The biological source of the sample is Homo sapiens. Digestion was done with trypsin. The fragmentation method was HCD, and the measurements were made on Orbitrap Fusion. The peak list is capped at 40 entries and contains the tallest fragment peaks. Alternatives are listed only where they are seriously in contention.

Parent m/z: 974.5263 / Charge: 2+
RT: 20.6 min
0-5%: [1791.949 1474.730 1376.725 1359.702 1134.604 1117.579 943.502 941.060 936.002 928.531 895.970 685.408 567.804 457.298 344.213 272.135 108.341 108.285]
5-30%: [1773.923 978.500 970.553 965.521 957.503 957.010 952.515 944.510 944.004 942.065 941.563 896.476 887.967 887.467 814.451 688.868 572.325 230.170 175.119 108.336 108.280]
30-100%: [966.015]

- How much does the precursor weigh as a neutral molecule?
  It is 1947.038 Da, since (m/z − 1.00728) × 2 gives that value.

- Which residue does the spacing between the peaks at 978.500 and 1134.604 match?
  Peak-to-peak difference 156.104; matches arginine (R), residue mass 156.101.

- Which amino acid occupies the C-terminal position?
  Arginine [R].

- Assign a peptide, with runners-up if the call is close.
  [+229.1629]-NLDIERPTYTNLNR
ID confidence: high, 99%

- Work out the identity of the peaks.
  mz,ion
966.015,p-NH3^2
688.868,y11^2
572.325,b3
978.500,y8
965.521,p-H2O^2
175.119,y1
814.451,b5
970.553,b6
1773.923,b13
887.967,b13^2 isotope
230.170,cleaved tag
887.467,b13^2
344.213,b1
1359.702,y11-NH3
567.804,y9^2
1376.725,y11
1134.604,y9
457.298,b2
685.408,b4
1117.579,y9-NH3
1474.730,y12-NH3
272.135,y2-NH3

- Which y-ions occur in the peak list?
  y1, y8, y9 and y11.

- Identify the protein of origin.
  Tubulin alpha-1A chain (TUBA1A, Q71U36), residues 216 to 229; the same sequence is also encoded elsewhere (other genes: 7).